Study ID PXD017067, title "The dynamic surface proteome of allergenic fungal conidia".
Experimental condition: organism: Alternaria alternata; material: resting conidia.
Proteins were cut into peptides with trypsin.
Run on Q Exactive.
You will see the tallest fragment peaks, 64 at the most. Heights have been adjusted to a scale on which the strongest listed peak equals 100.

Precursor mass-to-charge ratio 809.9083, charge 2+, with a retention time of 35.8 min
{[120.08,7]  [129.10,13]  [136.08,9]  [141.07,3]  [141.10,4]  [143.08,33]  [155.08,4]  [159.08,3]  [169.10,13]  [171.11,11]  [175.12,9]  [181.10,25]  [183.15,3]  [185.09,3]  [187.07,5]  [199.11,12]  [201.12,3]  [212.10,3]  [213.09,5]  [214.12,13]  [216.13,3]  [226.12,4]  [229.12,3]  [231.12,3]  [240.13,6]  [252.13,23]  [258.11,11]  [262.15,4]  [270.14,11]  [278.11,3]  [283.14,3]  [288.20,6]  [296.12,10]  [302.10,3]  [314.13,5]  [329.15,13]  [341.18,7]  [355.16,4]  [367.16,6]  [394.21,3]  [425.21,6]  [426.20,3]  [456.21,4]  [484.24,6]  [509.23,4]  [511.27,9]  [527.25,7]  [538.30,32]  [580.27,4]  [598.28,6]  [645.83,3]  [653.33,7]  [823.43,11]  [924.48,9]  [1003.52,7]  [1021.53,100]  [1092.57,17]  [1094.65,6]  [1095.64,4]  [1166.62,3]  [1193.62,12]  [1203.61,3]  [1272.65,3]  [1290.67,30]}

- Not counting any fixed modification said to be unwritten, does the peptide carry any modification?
  No, there is none to report.

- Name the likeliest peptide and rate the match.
  1. AAADPTAPTGLDLYSR (prob. 0.99)

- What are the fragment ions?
  175.12 -> y1, 262.15 -> y2, 425.21 -> y3, 538.30 -> y4, 653.33 -> y5, 823.43 -> y7, 924.48 -> y8, 1021.53 -> y9, 511.27 -> y9^2+, 1092.57 -> y10, 1193.62 -> y11, 1290.67 -> y12, 645.83 -> y12^2+, 143.08 -> b2, 214.12 -> b3, 329.15 -> b4, 426.20 -> b5, 527.25 -> b6, 598.28 -> b7, 1003.52 -> y9-H2O, 1272.65 -> y12-H2O, 509.23 -> b6-H2O, 580.27 -> b7-H2O, 141.07 -> TG-H2O internal, 141.10 -> AP-CO internal, 159.08 -> TG internal, 169.10 -> AP internal, 171.11 -> GL internal, 181.10 -> PT-H2O internal, 185.09 -> DP-CO internal, 187.07 -> AD internal, 199.11 -> PT internal, 201.12 -> LD-CO internal, 213.09 -> DP internal, 229.12 -> LD internal, 252.13 -> PTA-H2O internal, 258.11 -> AAD internal, 270.14 -> PTA internal, 296.12 -> DPT-H2O internal, 314.13 -> DPT internal, 355.16 -> AADP internal, 484.24 -> PTGLD internal, 136.08 -> immonium Y